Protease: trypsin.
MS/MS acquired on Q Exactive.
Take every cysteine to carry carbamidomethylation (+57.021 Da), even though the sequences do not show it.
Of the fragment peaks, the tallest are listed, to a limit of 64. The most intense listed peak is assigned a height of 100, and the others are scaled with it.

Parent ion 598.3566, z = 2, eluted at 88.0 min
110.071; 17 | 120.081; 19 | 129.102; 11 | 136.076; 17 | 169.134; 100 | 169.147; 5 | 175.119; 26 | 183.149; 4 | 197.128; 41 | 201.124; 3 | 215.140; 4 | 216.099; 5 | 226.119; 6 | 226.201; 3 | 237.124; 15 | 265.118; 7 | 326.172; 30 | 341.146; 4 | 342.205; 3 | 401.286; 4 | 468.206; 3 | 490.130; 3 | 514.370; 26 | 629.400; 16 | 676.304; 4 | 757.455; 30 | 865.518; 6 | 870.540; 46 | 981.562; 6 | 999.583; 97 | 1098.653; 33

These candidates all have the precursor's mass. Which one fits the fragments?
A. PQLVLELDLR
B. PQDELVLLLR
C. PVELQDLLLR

Option: C; peptide: PVELQDLLLR. Matches (b and y ions) = 3 for A, 6 for B and 10 for C.

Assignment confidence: 99%
Interpreted peaks: 169.134 = a2 | 175.119 = y1 | 197.128 = b2 | 326.172 = b3 | 342.205 = int(VEL) | 401.286 = y3 | 514.370 = y4 | 629.400 = y5 | 757.455 = y6 | 870.540 = y7 | 999.583 = y8 | 1098.653 = y9